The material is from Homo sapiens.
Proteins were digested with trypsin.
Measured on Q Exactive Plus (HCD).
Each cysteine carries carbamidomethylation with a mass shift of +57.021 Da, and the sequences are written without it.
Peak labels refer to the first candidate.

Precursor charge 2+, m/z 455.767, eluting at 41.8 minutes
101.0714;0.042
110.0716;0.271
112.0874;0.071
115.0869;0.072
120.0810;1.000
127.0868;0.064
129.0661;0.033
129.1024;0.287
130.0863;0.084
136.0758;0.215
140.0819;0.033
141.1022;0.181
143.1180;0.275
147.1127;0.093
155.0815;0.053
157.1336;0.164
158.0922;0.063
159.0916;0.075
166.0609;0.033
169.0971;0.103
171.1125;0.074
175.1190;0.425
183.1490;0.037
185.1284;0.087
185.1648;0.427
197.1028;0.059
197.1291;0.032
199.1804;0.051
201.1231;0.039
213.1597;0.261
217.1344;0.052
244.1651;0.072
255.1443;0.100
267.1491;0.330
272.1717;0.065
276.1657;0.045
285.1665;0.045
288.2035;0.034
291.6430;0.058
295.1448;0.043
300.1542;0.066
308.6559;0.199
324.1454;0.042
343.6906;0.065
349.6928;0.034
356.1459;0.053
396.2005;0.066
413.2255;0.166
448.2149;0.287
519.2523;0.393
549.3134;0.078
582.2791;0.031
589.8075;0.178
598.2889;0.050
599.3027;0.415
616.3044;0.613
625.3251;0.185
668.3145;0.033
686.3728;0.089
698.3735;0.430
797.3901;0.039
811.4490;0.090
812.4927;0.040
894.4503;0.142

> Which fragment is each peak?
175.1190: y1 +R
276.1657: y2 +T
413.2255: y3 +H
599.3027: y4 +W
300.1542: y4²⁺
698.3735: y5 +V
349.6928: y5²⁺
811.4490: y6 +L
213.1597: b2 +VL
158.0922: y1-NH3
396.2005: y3-NH3
582.2791: y4-NH3
291.6430: y4-NH3²⁺
185.1648: a2
110.0716: imm H
112.0874: imm R-NH3
159.0916: imm W

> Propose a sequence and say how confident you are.
VLVWHTR, 0.99

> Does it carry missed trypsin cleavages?
Missed cleavages: none.

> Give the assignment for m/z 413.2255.
Identity of m/z 413.2255: y3 - the last 3 residues (HTR), charge 1+.

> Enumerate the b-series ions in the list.
b2.

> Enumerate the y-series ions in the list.
y1, y2, y3, y4, y5 and y6.